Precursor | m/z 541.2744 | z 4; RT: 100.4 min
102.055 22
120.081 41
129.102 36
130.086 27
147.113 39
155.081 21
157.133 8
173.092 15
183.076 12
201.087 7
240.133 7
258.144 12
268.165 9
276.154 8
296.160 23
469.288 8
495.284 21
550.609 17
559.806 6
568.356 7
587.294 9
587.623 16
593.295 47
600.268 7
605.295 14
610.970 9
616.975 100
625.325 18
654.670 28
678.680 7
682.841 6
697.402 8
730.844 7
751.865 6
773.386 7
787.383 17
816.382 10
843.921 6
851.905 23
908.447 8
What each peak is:
ion	m/z
y1	147.11
y2	276.15
y8^2	495.28
y9^2	559.81
y10^2	625.33
y11^2	682.84
y13^3	550.61
y14^3	593.30
y15^3	616.98
y16^3	654.67
b2	201.09
y1-H2O	129.10
y1-NH3	130.09
y2-H2O	258.14
b2-H2O	183.08
b3-H2O	296.16
a1	102.06
a2	173.09
int LAQR	469.29
Peptide: EALAQREDMEERITTLEK
Est. probability: 99%
Competing matches: none close
Theoretical neutral mass: 2161.0685 Da
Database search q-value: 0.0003
Measured neutral mass: 2161.068 Da
Residues whose order the peaks leave open: E1-A2, R6-E7, E11-L16

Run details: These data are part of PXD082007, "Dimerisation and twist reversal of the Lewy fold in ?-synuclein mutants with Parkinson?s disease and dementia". organism=Homo sapiens. Sample details: material: brain; extract: sarkosyl-insoluble fraction; clinical group: Parkinson's disease; method: label-free LC-MS/MS, Q Exactive Plus. Digestion was done with trypsin. Dissociation method: HCD.